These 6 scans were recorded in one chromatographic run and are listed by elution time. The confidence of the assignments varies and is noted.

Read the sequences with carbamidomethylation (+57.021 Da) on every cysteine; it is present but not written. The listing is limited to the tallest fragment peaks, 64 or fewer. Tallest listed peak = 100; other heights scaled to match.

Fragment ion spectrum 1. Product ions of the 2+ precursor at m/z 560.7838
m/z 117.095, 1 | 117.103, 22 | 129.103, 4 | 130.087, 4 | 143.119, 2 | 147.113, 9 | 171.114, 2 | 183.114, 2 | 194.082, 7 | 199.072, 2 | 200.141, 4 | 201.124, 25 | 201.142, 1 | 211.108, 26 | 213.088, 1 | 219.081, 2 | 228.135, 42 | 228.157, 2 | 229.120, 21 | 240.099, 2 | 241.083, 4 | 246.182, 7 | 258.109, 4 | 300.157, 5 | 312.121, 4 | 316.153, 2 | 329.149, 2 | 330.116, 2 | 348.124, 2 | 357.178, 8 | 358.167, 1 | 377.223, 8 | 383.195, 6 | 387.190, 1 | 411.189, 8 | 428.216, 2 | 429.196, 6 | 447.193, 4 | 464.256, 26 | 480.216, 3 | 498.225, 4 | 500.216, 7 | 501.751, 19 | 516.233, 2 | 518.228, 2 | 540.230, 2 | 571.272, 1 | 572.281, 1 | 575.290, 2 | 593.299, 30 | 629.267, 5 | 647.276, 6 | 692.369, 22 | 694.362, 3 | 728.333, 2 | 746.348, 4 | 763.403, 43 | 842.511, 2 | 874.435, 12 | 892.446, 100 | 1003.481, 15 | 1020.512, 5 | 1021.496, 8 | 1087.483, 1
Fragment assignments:
147.113	y1+ +K
246.182	y2+ +V
377.223	y3+ +M
464.256	y4+ +S
593.299	y5+ +E
692.369	y6+ +V
763.403	y7+ +A
892.446	y8+ +E
1020.512	y9+ +Q
228.135	b2+ +VQ
357.178	b3+ +E
428.216	b4+ +A
129.103	y1-H2O+
130.087	y1-NH3+
575.290	y5-H2O+
874.435	y8-H2O+
1003.481	y9-NH3+
501.751	y9-H2O++
211.108	b2-NH3+
411.189	b4-NH3+
200.141	a2+
143.119	internal AV-CO
171.114	internal AV
201.124	internal VE-CO
219.081	internal SM
229.120	internal VE
240.099	internal QE-H2O
258.109	internal QE
300.157	internal EAV
316.153	internal VES
329.149	internal QEA
330.116	internal ESM-H2O
348.124	internal ESM
387.190	internal AVES
429.196	internal EAVE
447.193	internal VESM
Ranking:
1. VQEAVESMVK as its M+1 isotope (moderate, 65%)
2. VQ[+0.9840]EAVESMVK (very weak, 25%)
A deamidated peptide is hard to tell from a heavier isotope of the unmodified one.
Protein: Protein FAM136A (FAM136A, Q96C01) | Position in protein: 9-18 | Species: Homo sapiens

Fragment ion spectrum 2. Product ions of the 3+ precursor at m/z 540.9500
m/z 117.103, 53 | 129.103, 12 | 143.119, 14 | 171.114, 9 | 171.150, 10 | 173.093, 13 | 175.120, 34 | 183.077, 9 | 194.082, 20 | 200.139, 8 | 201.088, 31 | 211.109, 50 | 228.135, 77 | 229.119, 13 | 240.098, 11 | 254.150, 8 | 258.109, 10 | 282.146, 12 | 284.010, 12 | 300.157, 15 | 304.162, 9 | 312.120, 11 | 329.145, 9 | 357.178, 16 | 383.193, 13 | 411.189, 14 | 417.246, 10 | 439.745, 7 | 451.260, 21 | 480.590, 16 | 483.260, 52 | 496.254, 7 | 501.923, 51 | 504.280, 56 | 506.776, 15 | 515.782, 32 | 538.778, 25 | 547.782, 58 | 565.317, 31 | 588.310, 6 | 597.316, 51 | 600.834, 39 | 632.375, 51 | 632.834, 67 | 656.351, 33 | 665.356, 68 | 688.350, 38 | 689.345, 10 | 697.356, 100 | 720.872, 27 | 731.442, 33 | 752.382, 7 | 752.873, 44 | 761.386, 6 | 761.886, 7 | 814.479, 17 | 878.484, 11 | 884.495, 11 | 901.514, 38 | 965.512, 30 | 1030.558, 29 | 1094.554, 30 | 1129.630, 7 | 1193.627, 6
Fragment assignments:
175.120	y1+ +R
304.162	y2+ +E
417.246	y3+ +L
504.280	y4+ +S
632.375	y5+ +K
731.442	y6+ +V
878.484	y7+ +M[+15.9949]
439.745	y7++
965.512	y8+ +S
483.260	y8++
1094.554	y9+ +E
547.782	y9++
1193.627	y10+ +V
597.316	y10++
632.834	y11++ +A
697.356	y12++ +E
761.386	y13++ +Q
228.135	b2+ +VQ
357.178	b3+ +E
814.479	y7-CH4SO+
901.514	y8-CH4SO+
451.260	y8-CH4SO++
1030.558	y9-CH4SO+
515.782	y9-CH4SO++
538.778	y9-H2O++
1129.630	y10-CH4SO+
565.317	y10-CH4SO++
588.310	y10-H2O++
600.834	y11-CH4SO++
665.356	y12-CH4SO++
688.350	y12-H2O++
752.382	y13-H2O++
752.873	y13-NH3++
211.109	b2-NH3+
411.189	b4-NH3+
200.139	a2+
143.119	internal AV-CO
171.114	internal AV
173.093	internal EA-CO
183.077	internal EA-H2O
201.088	internal EA
229.119	internal VE
240.098	internal QE-H2O
258.109	internal QE
282.146	internal EAV-H2O
300.157	internal EAV
329.145	internal QEA
761.886	y13++ 13C
Ranking:
1. VQEAVESM[+15.9949]VKSLER (very strong, 99%)
Protein: Protein FAM136A (FAM136A, Q96C01) | Position in protein: 9-22 | Species: Homo sapiens

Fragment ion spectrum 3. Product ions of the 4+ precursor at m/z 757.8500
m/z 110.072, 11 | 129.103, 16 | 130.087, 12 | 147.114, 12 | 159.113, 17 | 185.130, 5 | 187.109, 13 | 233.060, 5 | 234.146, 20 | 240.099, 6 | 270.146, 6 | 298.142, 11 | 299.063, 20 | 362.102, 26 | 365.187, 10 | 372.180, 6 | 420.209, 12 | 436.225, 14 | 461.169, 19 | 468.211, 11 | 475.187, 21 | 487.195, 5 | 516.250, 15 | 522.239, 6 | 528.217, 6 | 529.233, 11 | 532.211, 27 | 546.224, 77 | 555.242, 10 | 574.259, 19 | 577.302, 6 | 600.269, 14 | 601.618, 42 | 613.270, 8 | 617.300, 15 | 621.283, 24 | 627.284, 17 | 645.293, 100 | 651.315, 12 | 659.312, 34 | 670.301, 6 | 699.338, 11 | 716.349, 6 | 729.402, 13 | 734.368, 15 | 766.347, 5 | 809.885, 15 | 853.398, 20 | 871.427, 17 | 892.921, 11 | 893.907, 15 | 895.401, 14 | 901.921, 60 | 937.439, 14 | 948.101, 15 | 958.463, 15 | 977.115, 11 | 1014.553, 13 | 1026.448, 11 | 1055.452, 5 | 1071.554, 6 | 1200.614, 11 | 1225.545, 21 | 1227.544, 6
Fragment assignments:
147.114	y1+ +K
234.146	y2+ +S
420.209	y4+ +GE
621.283	y6+ +SN
734.368	y7+ +L
871.427	y8+ +H
436.225	y8++
958.463	y9+ +S
1071.554	y10+ +L
809.885	y16++
853.398	y17++ +S
901.921	y18++ +P
601.618	y18+++
937.439	y19++ +A
187.109	b2+ +VS
670.301	b6+
895.401	b8+ +PQ
1026.448	b9+ +M
1225.545	b11+ +QA
613.270	b11++
129.103	y1-H2O+
130.087	y1-NH3+
516.250	y5-H2O+
716.349	y7-H2O+
892.921	y18-H2O++
270.146	b3-H2O+
159.113	a2+
487.195	internal PSGMN
110.072	imm H
Ranking:
1. VSTMNHPQMQAPSGMNGTSLSHLSNGESK as its M+1 isotope (strong, 90%)
Protein: Trinucleotide repeat-containing gene 6A protein (TNRC6A, Q8NDV7) | Position in protein: 485-513 | Species: Homo sapiens

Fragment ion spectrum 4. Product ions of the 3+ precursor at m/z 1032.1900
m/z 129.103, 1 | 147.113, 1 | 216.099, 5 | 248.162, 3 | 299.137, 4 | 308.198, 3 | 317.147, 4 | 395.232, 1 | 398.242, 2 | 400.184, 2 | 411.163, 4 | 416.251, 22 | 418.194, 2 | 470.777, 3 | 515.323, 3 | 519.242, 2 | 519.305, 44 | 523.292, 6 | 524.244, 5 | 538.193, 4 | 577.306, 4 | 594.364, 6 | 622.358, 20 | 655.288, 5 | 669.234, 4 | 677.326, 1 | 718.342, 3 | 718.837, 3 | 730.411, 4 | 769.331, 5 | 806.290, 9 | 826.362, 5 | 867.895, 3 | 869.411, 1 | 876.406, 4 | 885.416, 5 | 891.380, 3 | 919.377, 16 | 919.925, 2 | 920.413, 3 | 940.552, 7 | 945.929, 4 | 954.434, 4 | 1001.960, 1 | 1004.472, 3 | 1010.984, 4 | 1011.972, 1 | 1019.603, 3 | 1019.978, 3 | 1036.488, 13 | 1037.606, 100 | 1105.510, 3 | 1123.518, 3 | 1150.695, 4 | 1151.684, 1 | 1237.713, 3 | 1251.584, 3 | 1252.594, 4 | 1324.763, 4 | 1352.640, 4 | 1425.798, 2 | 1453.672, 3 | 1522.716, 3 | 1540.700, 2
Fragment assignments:
147.113	y1+ +K
248.162	y2+ +T
416.251	y4+ +PA
515.323	y5+ +V
730.411	y7+ +SQ
940.552	y9+ +PL
470.777	y9++
1037.606	y10+ +P
519.305	y10++
1150.695	y11+ +I
1237.713	y12+ +S
1324.763	y13+ +S
1425.798	y14+ +T
411.163	b4+
524.244	b5+ +L
655.288	b6+ +M
769.331	b7+ +N
826.362	b8+ +G
1036.488	b10+ +PI
1123.518	b11+ +S
1251.584	b12+ +Q
1352.640	b13+ +T
1453.672	b14+ +T
1540.700	b15+ +S
885.416	b17++ +QT
129.103	y1-H2O+
398.242	y4-H2O+
1019.603	y10-H2O+
1105.510	b11-H2O+
718.342	b14-H2O++
718.837	b14-NH3++
1522.716	b15-H2O+
876.406	b17-H2O++
919.925	b18-H2O++
920.413	b18-NH3++
1019.978	b20-H2O++
216.099	internal SQ
299.137	internal SQT-H2O
308.198	internal IPP
317.147	internal SQT
395.232	internal SIPP
418.194	internal SQTT
523.292	internal PPLSQ
622.358	internal PPLSQV
1252.594	b12+ 13C
Ranking:
1. DSAHLMNGPISQTTSQTSSIPPLSQVPATK as its M+1 isotope (moderate, 80%)
2. DSAHLMNGPISQTTSQ[+0.9840]TSSIPPLSQVPATK (very weak, 10%)
A deamidated peptide is hard to tell from a heavier isotope of the unmodified one.
Protein: La-related protein 4B (LARP4B, Q92615) | Position in protein: 23-52 | Species: Homo sapiens

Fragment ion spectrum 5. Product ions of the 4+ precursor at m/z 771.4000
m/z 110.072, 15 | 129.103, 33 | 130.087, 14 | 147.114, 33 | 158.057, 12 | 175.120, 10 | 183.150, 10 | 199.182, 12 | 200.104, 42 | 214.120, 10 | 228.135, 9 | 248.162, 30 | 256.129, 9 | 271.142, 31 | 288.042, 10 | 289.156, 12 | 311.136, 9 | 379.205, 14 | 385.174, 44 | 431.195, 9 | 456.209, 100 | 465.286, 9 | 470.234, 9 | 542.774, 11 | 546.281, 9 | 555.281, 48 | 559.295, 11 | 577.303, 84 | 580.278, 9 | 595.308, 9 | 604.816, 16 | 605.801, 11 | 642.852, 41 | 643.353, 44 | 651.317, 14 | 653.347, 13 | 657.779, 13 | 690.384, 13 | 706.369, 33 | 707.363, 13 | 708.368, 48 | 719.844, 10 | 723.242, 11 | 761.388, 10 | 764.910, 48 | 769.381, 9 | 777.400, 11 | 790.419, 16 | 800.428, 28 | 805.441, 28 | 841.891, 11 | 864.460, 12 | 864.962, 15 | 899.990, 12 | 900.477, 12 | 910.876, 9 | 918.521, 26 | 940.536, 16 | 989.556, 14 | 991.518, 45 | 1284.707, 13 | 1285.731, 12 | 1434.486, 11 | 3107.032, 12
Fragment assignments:
175.120	y1+ +R
653.347	y6+
790.419	y7+ +H
708.368	y15++
764.910	y16++ +L
800.428	y17++ +A
864.460	y18++ +Q
899.990	y19++ +A
200.104	b3+ +GAA
271.142	b4+ +A
214.120	internal AAA
110.072	imm H
864.962	y18++ 13C
Ranking:
1. GAAAQGQTQTVAAQAQALAAQAAAAAHAAQAHR as its M+1 isotope (strong, 85%)
Protein: Phosphatidylinositol 4-kinase type 2-alpha (PI4K2A, Q9BTU6) | Position in protein: 67-99 | Species: Homo sapiens

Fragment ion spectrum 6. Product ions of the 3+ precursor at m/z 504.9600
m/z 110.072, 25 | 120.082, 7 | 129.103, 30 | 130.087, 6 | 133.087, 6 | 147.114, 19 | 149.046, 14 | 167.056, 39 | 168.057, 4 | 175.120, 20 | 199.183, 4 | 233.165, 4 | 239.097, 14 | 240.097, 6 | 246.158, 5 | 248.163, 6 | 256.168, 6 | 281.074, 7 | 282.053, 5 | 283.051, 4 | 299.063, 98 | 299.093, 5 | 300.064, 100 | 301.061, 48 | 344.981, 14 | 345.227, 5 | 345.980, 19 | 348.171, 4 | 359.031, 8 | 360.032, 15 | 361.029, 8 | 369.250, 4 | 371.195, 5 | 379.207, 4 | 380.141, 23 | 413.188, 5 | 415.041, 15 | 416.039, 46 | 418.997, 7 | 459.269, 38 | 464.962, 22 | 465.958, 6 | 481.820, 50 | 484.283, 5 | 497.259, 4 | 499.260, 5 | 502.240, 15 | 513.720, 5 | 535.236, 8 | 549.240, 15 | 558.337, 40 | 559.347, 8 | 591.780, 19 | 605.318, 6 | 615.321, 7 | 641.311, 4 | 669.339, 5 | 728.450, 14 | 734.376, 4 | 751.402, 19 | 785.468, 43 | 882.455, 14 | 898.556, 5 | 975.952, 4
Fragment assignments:
175.120	y1+ +R
246.158	y2+ +A
345.227	y3+ +V
459.269	y4+ +N
558.337	y5+ +V
728.450	y7+ +GL
785.468	y8+ +G
898.556	y9+ +L
502.240	b5+
615.321	b6+ +L
413.188	b4-H2O+
Ranking:
1. MDALALLGGLVNVAR (very strong, 99%)
Protein: Progestin and adipoQ receptor family member 4 (PAQR4, Q8N4S7) | Position in protein: 209-223 | Species: Homo sapiens

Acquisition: In terms of species, the sample is from Homo sapiens. Proteins were digested with trypsin. Acquired with HCD fragmentation.